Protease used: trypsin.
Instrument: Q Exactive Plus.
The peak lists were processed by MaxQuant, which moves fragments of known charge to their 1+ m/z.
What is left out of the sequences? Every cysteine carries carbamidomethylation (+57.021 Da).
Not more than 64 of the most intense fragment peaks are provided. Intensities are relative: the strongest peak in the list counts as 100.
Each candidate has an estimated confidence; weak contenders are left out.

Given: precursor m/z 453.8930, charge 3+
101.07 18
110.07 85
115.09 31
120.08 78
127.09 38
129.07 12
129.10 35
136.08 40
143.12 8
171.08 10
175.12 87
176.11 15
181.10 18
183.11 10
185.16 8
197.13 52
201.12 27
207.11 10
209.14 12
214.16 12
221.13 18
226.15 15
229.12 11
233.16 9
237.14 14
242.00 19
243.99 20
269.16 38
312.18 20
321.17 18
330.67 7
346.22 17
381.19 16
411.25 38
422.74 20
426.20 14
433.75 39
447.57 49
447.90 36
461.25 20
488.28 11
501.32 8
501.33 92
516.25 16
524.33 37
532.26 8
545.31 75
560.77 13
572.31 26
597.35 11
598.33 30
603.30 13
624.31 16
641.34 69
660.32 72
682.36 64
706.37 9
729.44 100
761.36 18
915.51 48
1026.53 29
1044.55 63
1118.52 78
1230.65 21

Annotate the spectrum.
175.12 y1
488.28 y4
545.31 y5
682.36 y6
516.25 y9 2+
1118.52 y10
426.20 b4-H2O
101.07 a1
214.16 a2
447.90 prec-H2O 3+
110.07 immonium H
120.08 immonium F

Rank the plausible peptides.
QLSDSFHGLAER (confidence 99%)

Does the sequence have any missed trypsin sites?
Zero missed sites.